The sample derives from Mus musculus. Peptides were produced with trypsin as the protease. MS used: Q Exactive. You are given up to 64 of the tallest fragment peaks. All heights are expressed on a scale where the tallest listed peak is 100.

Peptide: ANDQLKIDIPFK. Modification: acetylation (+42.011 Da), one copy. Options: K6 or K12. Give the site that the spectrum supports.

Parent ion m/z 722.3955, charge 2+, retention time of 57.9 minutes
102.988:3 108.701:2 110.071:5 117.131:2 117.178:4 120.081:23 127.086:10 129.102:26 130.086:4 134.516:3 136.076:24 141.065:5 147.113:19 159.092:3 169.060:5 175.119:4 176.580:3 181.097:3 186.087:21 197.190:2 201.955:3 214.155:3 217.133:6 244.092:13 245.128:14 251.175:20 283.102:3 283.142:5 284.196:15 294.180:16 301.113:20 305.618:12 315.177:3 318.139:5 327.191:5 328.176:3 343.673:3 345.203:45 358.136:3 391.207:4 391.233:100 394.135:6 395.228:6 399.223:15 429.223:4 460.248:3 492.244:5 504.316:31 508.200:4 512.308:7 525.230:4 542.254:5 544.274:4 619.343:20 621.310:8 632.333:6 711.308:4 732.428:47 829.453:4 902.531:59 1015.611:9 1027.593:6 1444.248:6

Agreement with y3 at 391.233, y4 at 504.316 and y6 at 732.428 is found for K6 but not for K12. K6 carries the modification: ANDQLK(ac)IDIPFK.

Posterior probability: 0.99
Fragment assignments: 147.113: y1 +K, 294.180: y2 +F, 391.233: y3 +P, 504.316: y4 +I, 619.343: y5 +D, 732.428: y6 +I, 902.531: y7 +K(ac), 1015.611: y8 +L, 186.087: b2 +AN, 301.113: b3 +D, 542.254: b5 +QL, 129.102: y1-H2O, 130.086: y1-NH3, 169.060: b2-NH3, 283.102: b3-H2O, 525.230: b5-NH3, 217.133: internal-PF-CO, 244.092: internal-DQ, 245.128: internal-PF, 284.196: internal-LK(ac), 358.136: internal-NDQ, 399.223: internal-K(ac)ID, 512.308: internal-LK(ac)ID, 120.081: imm F